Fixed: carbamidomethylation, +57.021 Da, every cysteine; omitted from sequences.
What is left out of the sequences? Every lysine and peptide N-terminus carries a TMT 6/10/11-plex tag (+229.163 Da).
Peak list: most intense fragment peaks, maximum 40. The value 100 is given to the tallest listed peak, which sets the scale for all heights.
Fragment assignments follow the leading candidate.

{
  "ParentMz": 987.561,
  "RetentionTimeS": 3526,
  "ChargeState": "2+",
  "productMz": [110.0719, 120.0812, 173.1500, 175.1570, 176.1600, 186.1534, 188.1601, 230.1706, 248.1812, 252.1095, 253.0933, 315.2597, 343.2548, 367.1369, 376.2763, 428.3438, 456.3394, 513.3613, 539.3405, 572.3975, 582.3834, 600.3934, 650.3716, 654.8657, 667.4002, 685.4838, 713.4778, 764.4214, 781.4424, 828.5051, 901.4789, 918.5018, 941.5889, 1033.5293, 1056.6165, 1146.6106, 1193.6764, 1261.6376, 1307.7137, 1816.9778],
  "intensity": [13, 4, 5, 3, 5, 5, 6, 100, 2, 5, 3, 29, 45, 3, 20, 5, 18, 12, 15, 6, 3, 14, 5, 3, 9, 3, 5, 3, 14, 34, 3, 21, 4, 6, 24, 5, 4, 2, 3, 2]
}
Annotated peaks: 110.0719 -> imm H | 230.1706 -> cleaved tag | 252.1095 -> int(HN) | 253.0933 -> int(DH) | 315.2597 -> a1 | 343.2548 -> b1 | 367.1369 -> int(DHN) | 376.2763 -> y1 | 428.3438 -> a2 | 456.3394 -> b2 | 513.3613 -> b3 | 539.3405 -> y2 | 572.3975 -> a4 | 582.3834 -> b4-H2O | 600.3934 -> b4 | 650.3716 -> y3-NH3 | 667.4002 -> y3 | 685.4838 -> a5 | 713.4778 -> b5 | 764.4214 -> y4-NH3 | 781.4424 -> y4 | 828.5051 -> b6 | 901.4789 -> y5-NH3 | 918.5018 -> y5 | 941.5889 -> b7 | 1033.5293 -> y6 | 1056.6165 -> b8 | 1146.6106 -> y7 | 1193.6764 -> b9 | 1261.6376 -> y8 | 1307.7137 -> b10
Interpretation: LLGSLDIDHNQYK, probability 99%
Calculated monoisotopic mass: 1973.0988 Da
Share of listed intensity explained: 92%
Cleavages seen: 12 of 12
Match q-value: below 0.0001
Precursor neutral mass: 1973.107 Da
Order not shown by the fragments: none

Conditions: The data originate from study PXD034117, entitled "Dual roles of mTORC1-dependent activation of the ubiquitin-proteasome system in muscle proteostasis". The origin of the sample is Mus musculus. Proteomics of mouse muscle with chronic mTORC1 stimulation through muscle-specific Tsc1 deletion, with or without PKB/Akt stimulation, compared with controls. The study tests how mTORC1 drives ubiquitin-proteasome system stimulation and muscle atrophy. Experimental condition: material: skeletal muscle. For digestion, trypsin was used. Data acquired on Q Exactive HF.